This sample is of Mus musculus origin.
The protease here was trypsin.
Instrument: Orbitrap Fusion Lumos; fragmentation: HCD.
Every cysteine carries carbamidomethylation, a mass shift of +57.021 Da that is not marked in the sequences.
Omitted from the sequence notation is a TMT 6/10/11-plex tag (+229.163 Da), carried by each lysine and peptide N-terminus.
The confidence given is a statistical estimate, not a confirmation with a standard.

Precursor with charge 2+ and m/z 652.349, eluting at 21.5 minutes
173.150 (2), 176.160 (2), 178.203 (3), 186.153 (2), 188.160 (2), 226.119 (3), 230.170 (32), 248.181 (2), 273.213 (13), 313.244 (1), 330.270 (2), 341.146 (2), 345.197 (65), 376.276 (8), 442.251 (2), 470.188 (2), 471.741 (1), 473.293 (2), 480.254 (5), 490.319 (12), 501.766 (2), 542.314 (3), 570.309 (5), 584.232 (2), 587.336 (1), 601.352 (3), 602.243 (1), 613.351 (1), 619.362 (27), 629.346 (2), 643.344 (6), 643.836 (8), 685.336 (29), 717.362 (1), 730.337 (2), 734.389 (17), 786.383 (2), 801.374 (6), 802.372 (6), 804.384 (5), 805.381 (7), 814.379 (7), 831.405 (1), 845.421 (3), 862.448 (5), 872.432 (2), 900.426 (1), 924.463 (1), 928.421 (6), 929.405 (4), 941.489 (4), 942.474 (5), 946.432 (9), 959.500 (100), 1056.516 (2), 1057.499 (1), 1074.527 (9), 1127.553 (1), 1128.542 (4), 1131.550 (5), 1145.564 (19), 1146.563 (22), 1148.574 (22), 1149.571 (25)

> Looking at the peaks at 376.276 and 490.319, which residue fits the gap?
Subtraction gives 114.043, which matches the residue mass of asparagine (N) (114.043).

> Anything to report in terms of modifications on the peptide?
No, none.

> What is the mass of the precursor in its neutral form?
Result 1302.683 Da; calc: (m/z − 1.00728) × 2.

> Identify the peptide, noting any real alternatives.
DPQDENK
Probability correct: 99%

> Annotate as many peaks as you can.
226.12,int PQ
230.17,cleaved tag
341.15,int PQD
345.20,b1
376.28,y1
442.25,b2
470.19,int PQDE
471.74,y6-17(2+)
473.29,y2-17
480.25,y6(2+)
490.32,y2
542.31,a3
570.31,b3
584.23,int PQDEN
601.35,y3-18
619.36,y3
643.34,parent-18(2+)
643.84,parent-17(2+)
685.34,b4
717.36,y4-17
734.39,y4
786.38,a5
814.38,b5
845.42,y5-17
862.45,y5
900.43,a6
928.42,b6
941.49,y6-18
942.47,y6-17
959.50,y6